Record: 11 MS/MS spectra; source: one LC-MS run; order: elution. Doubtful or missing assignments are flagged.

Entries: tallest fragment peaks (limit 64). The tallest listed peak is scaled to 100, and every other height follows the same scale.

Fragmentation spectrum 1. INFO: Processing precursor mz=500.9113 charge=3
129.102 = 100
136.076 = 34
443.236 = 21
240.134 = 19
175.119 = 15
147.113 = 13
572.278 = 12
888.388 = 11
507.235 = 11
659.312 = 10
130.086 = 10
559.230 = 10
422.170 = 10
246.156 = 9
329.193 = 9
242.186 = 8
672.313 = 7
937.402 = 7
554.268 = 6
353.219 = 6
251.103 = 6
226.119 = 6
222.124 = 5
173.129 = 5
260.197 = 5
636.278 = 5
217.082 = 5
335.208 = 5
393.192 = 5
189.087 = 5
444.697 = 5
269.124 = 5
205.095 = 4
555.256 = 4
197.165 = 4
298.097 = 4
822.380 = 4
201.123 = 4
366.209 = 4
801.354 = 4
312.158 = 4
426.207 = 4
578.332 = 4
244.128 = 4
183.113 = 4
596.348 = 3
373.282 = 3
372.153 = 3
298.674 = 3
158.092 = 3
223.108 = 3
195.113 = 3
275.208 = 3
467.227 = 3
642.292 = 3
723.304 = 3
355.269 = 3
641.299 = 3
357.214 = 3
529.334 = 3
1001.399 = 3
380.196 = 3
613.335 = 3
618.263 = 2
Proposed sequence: EKIKDYSENM[Oxidation]AR picked at isotope +1 (0.99)
Fragment assignments: imm. Y 136.08 | y1-NH3 158.09 | y1 175.12 | b2-H2O 240.13 | y2 246.16 | b5-H2O^2 298.67 | y3-CH4SO 329.19 | b3-H2O 353.22 | internal-IKD 357.21 | y3 393.19 | y4-CH4SO 443.24 | y4 507.24 | b9^2 554.27 | y5-CH4SO 572.28 | y5-H2O 618.26 | y5 636.28 | y6-CH4SO 659.31 | y6 723.30 | y7-CH4SO 822.38 | y8-CH4SO 937.40 | y8 1001.40

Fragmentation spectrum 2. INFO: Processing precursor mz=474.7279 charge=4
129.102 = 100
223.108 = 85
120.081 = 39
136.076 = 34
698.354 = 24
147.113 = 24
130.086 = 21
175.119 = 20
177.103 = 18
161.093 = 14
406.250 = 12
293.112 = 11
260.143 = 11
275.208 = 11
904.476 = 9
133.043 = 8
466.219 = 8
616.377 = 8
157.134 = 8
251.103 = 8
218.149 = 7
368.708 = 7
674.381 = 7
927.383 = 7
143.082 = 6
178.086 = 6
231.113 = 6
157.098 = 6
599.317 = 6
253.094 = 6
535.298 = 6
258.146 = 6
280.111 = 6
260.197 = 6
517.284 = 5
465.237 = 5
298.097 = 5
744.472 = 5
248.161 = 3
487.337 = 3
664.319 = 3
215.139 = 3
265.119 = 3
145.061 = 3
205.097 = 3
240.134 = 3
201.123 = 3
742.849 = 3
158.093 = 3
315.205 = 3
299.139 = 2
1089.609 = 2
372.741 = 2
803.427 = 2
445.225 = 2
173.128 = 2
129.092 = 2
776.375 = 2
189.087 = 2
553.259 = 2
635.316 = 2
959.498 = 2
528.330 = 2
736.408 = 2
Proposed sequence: TSGFC[Carbamidomethyl]HDGKTEIREEK picked at isotope +2 (0.90)
Fragment assignments: imm. F 120.08 | y1-H2O 129.10 | y1-NH3 130.09 | imm. C(cam) 133.04 | y1 147.11 | a2 161.09 | b2 189.09 | y2-H2O 258.15 | y5 674.38 | y12-NH3^2 742.85 | y6 803.43 | y7 904.48

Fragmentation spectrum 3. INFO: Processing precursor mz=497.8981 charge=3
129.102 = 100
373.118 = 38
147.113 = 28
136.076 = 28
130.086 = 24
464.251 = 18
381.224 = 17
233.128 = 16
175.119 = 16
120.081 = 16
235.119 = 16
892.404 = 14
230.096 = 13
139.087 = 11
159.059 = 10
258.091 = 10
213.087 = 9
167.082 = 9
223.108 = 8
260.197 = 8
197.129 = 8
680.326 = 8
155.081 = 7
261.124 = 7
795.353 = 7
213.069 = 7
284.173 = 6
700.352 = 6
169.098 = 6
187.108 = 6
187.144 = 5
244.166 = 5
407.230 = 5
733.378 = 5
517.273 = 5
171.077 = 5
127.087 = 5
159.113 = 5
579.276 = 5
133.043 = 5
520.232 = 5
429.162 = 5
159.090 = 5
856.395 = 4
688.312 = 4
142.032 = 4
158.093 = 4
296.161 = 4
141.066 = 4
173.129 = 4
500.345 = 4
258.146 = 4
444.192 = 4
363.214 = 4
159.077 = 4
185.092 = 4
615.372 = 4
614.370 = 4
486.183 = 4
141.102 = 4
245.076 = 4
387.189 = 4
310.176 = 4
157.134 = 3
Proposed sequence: [Delta:H(2)C(2)]-C[Carbamidomethyl]ADVKPDTDGPYK (0.90)
Fragment assignments: y1-H2O 129.10 | y1-NH3 130.09 | imm. C(cam) 133.04 | imm. Y 136.08 | y1 147.11 | a1 159.06 | a2 230.10 | b2 258.09 | y2 310.18 | b3 373.12 | y3 407.23 | internal-PDTD 429.16 | y4 464.25 | internal-PDTDG 486.18 | y5 579.28 | y6 680.33 | y7 795.35 | y8 892.40

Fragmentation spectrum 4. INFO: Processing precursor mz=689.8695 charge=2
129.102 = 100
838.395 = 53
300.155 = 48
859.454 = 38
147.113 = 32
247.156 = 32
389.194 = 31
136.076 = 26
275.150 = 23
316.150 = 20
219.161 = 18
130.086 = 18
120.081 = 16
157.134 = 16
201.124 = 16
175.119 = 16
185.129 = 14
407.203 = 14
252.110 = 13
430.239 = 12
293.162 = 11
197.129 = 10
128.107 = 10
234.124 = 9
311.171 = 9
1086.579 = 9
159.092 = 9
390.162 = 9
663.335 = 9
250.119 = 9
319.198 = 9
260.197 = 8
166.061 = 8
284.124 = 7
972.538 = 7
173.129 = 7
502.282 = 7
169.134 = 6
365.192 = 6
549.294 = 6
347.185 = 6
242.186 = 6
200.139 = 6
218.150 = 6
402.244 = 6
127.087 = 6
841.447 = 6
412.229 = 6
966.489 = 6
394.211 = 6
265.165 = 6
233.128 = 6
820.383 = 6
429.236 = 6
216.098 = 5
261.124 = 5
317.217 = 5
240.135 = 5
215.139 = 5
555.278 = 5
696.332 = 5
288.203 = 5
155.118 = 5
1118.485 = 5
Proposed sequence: [Acetyl]-LHNIPVNTETAK (0.90)
Fragment assignments: a1 128.11 | y1-H2O 129.10 | y1-NH3 130.09 | y1 147.11 | y2-H2O 200.14 | y2-NH3 201.12 | y2 218.15 | a2 265.17 | b2-H2O 275.15 | b2 293.16 | internal-PVN 311.17 | y3 319.20 | internal-HNI 365.19 | b3-H2O 389.19 | b3 407.20 | b4-H2O 502.28 | y5 549.29 | y6 663.34 | y8-H2O 841.45 | y8 859.45 | y9 972.54 | y10 1086.58

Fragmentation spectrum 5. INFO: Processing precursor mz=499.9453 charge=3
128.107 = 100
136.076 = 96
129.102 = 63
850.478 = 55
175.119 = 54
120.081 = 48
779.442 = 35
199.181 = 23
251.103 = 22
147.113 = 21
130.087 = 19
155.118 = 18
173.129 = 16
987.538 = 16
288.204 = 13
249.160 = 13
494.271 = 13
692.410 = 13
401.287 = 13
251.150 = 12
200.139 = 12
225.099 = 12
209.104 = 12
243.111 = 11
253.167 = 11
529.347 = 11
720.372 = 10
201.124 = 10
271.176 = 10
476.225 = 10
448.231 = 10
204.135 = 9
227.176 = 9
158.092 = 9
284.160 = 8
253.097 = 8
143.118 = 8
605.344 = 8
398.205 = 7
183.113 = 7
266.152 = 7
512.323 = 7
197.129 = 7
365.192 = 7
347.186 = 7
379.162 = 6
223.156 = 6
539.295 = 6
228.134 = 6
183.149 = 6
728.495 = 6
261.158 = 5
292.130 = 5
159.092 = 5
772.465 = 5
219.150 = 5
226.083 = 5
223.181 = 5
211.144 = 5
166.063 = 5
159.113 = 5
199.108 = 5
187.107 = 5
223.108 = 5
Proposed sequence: [Acetyl]-LQNLHASYQIIR (0.90)
Fragment assignments: a1 128.11 | imm. Y 136.08 | y1-NH3 158.09 | y1 175.12 | internal-II-CO 199.18 | internal-NL-CO 200.14 | internal-HA 209.10 | internal-SY-CO 223.11 | internal-LH-CO 223.16 | internal-II 227.18 | internal-NL 228.13 | internal-QN 243.11 | internal-SY 251.10 | internal-LH 251.15 | b2-H2O 266.15 | y2-NH3 271.18 | b2 284.16 | y2 288.20 | internal-YQ 292.13 | internal-NLH 365.19 | internal-SYQ 379.16 | b3 398.21 | y3 401.29 | y8^2 494.27 | y4-NH3 512.32 | y4 529.35 | y5 692.41 | y6 779.44 | y7 850.48 | y8 987.54

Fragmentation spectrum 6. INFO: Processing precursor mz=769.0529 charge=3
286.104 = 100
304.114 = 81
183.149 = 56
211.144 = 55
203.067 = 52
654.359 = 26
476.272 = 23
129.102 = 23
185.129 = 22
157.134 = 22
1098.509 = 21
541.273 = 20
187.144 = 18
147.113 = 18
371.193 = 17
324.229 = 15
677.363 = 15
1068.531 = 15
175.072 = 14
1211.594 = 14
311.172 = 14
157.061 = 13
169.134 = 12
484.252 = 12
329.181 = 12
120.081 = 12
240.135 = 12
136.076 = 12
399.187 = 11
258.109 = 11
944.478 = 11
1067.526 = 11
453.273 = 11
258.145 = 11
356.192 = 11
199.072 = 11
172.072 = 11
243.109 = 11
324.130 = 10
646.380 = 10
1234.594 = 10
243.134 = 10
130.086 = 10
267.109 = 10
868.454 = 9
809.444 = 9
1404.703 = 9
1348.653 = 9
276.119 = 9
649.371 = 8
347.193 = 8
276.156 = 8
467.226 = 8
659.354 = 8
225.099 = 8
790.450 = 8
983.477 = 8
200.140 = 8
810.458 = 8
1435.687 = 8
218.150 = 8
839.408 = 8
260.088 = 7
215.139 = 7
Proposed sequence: SDTIPIIESHIDDVDIGHEAK picked at isotope +1 (0.99)
Fragment assignments: y1-H2O 129.10 | y1-NH3 130.09 | y1 147.11 | a2 175.07 | internal-IP-CO 183.15 | internal-TI-CO 187.14 | y2-H2O 200.14 | b2 203.07 | internal-IP 211.14 | internal-TI 215.14 | y2 218.15 | internal-SH 225.10 | internal-IE 243.13 | internal-HE 267.11 | a3 276.12 | b3-H2O 286.10 | b3 304.11 | internal-GHE 324.13 | internal-IPI 324.23 | y3-H2O 329.18 | y3 347.19 | b4-H2O 399.19 | internal-PIIE 453.27 | y4-NH3 467.23 | y4 484.25 | y5 541.27 | y6 654.36 | internal-PIIESH 677.36 | y15^2 839.41 | y8 868.45 | y17^2 944.48 | y9 983.48 | y10 1098.51 | y11 1211.59 | y12 1348.65 | y13 1435.69

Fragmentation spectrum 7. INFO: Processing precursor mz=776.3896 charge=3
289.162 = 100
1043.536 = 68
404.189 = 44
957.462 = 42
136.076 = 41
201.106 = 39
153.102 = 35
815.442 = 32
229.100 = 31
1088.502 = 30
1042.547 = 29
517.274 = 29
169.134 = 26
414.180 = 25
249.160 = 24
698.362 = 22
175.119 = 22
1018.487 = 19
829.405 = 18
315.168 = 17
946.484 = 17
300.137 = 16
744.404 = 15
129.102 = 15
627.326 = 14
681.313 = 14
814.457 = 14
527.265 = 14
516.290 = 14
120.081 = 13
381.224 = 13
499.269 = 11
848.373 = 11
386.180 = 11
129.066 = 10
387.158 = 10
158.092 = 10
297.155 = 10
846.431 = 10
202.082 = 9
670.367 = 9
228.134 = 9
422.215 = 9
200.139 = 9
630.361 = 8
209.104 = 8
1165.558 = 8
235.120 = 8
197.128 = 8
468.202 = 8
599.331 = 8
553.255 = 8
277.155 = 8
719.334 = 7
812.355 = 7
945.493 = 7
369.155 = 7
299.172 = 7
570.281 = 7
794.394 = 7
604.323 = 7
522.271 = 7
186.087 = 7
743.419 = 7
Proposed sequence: YLGGVHAMQMPVPMANIIN[Deamidated]GGR (0.99)
Fragment assignments: imm. Y 136.08 | y1-NH3 158.09 | internal-PV-CO 169.13 | y1 175.12 | internal-AN 186.09 | internal-PV 197.13 | internal-NI-CO 200.14 | internal-MP-CO 201.11 | internal-HA 209.10 | internal-NI 228.13 | internal-MP 229.10 | a2 249.16 | b2 277.16 | y3 289.16 | internal-ANI 299.17 | internal-PMA 300.14 | y4-H2O 386.18 | y4-NH3 387.16 | y4 404.19 | internal-PMAN 414.18 | internal-HAMQ 468.20 | y5 517.27 | y10^2 522.27 | internal-PMANI 527.27 | a6 599.33 | b6 627.33 | y6 630.36 | a7 670.37 | b7 698.36 | y7 744.40 | y8 815.44 | b8 829.41 | y9 946.48 | b9 957.46 | y10 1043.54 | b10 1088.50

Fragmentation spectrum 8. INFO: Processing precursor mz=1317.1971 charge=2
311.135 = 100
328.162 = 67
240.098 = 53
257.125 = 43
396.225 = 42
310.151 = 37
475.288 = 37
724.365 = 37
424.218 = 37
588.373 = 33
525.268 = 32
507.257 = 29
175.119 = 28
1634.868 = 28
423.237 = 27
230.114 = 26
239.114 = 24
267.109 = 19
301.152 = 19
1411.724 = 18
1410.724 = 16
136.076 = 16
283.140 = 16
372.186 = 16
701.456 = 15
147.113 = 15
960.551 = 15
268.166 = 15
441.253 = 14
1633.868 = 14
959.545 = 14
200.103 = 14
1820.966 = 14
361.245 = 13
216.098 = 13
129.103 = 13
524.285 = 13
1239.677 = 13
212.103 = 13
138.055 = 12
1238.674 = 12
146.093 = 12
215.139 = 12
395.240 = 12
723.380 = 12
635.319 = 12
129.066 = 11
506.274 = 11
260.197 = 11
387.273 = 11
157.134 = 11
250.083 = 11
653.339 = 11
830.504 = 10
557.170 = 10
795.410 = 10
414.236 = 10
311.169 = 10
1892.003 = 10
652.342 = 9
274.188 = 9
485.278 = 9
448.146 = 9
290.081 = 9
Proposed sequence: QQAITQAASVSQTSATVEEIINTIK picked at isotope +2 (0.55); QQAITQAASVSQ[Deamidated]TSATVEEIINTIK picked at isotope +1 (0.45)
Deamidation and a 13C precursor both add about 1 Da.
Fragment assignments for the leading candidate: y1-H2O 129.10 | y1 147.11 | internal-QA 200.10 | internal-TQ-H2O 212.10 | internal-IT 215.14 | internal-SQ 216.10 | internal-TQ 230.11 | b2-H2O 239.11 | b2-NH3 240.10 | b2 257.13 | y2 260.20 | internal-TQA-H2O 283.14 | internal-TQA 301.15 | b3-H2O 310.15 | b3-NH3 311.14 | b3 328.16 | y3 361.25 | internal-TQAA 372.19 | internal-QAIT 414.24 | b4-H2O 423.24 | b4-NH3 424.22 | y4 475.29 | b5-H2O 524.29 | b5-NH3 525.27 | y5 588.37 | b6-H2O 652.34 | b6-H2O 13C 653.34 | y6 701.46 | b7-H2O 723.38 | b7-NH3 724.37 | y7 830.50 | y8 959.55 | y8 13C 960.55 | y15 1633.87 | y15 13C 1634.87

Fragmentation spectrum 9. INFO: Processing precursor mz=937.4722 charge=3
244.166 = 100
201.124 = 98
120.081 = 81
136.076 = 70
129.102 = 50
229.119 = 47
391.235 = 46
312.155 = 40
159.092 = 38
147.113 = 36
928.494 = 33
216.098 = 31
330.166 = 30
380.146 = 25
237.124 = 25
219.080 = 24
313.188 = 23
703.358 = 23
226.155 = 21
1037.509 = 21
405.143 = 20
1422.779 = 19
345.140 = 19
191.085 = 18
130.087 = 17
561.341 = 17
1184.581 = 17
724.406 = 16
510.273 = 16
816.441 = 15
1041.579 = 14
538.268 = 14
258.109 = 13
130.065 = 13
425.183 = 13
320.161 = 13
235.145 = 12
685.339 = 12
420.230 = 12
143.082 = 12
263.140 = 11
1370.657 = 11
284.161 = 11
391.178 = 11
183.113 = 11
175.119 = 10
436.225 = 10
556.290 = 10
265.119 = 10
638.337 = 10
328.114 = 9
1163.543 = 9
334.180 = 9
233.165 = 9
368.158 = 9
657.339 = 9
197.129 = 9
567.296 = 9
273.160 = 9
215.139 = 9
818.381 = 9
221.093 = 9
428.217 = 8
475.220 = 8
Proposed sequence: DLTYDPSKGWFLSQEIGFYGLFPK picked at isotope +2 (0.90)
Fragment assignments: imm. F 120.08 | y1-H2O 129.10 | y1-NH3 130.09 | imm. Y 136.08 | y1 147.11 | imm. W 159.09 | internal-LT-H2O 197.13 | a2 201.12 | internal-LT 215.14 | internal-SQ 216.10 | internal-YG 221.09 | y2-H2O 226.16 | b2 229.12 | internal-TY-CO 237.12 | y2 244.17 | internal-QE 258.11 | internal-TY 265.12 | b3-H2O 312.16 | internal-PSK 313.19 | b3 330.17 | internal-YGL 334.18 | internal-SQE 345.14 | internal-GFY 368.16 | internal-TYD 380.15 | internal-GWF 391.18 | y3 391.24 | internal-GFYG 425.18 | internal-DPSK 428.22 | b4-H2O 475.22 | internal-PSKGW 556.29 | y5 561.34 | internal-PSKGWF 703.36 | y6 724.41 | y8 928.49 | y9 1041.58 | b10 1163.54

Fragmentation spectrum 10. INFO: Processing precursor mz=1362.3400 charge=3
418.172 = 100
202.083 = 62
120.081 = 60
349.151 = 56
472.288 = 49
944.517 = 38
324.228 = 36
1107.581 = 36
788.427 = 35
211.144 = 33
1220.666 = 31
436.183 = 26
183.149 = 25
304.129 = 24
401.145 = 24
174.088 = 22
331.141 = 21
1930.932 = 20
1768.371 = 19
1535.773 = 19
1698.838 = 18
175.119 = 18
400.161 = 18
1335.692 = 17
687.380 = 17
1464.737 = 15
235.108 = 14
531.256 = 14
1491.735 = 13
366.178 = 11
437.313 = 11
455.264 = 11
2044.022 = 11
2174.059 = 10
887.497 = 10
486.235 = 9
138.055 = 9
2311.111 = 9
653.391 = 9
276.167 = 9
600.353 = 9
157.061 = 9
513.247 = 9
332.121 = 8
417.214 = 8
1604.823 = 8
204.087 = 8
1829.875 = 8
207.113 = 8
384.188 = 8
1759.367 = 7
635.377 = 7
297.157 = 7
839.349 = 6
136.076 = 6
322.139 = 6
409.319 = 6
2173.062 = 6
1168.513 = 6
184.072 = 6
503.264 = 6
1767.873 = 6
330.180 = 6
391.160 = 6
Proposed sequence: NSFSIPILLSELTDNEHEITMYAEDIYGVTSQPVTR picked at isotope +2 (0.95)
Fragment assignments: imm. F 120.08 | imm. Y 136.08 | a2 174.09 | y1 175.12 | internal-IP-CO 183.15 | b2-H2O 184.07 | b2 202.08 | internal-SF-CO 207.11 | internal-IP 211.14 | internal-SF 235.11 | y2 276.17 | internal-SFS-H2O 304.13 | internal-SFS 322.14 | internal-IPI 324.23 | b3-H2O 331.14 | b3-NH3 332.12 | b3 349.15 | b4-H2O 418.17 | b4 436.18 | internal-IPIL 437.31 | y4-NH3 455.26 | y4 472.29 | b5-H2O 531.26 | y5 600.35 | internal-PILLSE 653.39 | y6 687.38 | y7 788.43 | y8 887.50 | y9 944.52 | y10 1107.58 | y11 1220.67 | y12 1335.69 | y13 1464.74 | y14 1535.77 | y15 1698.84 | y31-NH3^2 1759.37 | y31^2 1767.87 | y31^2 13C 1768.37 | y16 1829.88 | y17 1930.93 | y18 2044.02 | y19 2173.06 | y19 13C 2174.06

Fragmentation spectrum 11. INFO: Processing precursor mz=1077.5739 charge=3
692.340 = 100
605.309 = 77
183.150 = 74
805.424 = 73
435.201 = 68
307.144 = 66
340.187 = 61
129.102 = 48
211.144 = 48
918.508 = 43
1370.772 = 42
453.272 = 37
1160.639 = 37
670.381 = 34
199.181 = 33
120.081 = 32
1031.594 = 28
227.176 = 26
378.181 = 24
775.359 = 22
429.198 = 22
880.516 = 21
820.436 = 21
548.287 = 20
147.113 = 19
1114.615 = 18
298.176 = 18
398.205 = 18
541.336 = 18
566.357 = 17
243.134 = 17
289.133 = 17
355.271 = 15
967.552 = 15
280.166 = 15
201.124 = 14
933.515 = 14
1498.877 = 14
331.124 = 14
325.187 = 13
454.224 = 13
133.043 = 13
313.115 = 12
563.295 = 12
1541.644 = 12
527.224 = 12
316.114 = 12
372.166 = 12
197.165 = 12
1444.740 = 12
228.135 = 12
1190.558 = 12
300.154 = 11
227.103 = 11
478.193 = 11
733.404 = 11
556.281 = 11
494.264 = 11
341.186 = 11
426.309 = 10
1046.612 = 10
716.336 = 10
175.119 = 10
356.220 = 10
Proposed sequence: KIIADEPLSFGGTDLGMNPIELLLSGLGAC[Carbamidomethyl]K picked at isotope +1 (0.95)
Fragment assignments: imm. F 120.08 | y1-H2O 129.10 | imm. C(cam) 133.04 | y1 147.11 | internal-PL-CO 183.15 | internal-II-CO 199.18 | internal-LS 201.12 | internal-PL 211.14 | internal-EP 227.10 | internal-II 227.18 | internal-GLG 228.14 | internal-IE 243.13 | internal-PLS-H2O 280.17 | y2-H2O 289.13 | internal-PLS 298.18 | internal-IAD 300.15 | y2 307.14 | internal-ADE 316.11 | internal-NPI 325.19 | internal-GGTD 331.12 | internal-EPL 340.19 | b3 355.27 | internal-IEL 356.22 | y3 378.18 | b4 426.31 | internal-IADE 429.20 | y4 435.20 | internal-PIEL 453.27 | b5 541.34 | y5 548.29 | internal-PIELL 566.36 | y6 605.31 | b6 670.38 | y7 692.34 | y8 805.42 | b8 880.52 | y9 918.51 | b9 967.55 | y10 1031.59 | b10 1114.62 | y11 1160.64 | y13 1370.77 | b14 1444.74

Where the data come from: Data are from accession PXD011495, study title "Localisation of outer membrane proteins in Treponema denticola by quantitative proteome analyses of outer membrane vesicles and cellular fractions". Source species: Treponema denticola ATCC 35405. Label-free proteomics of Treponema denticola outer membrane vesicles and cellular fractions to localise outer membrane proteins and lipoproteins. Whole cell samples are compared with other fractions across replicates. The sample: strain: ATCC 35405. The protein sample was treated with trypsin for digestion. The measurements used Q Exactive as the mass spectrometer and HCD for fragmentation.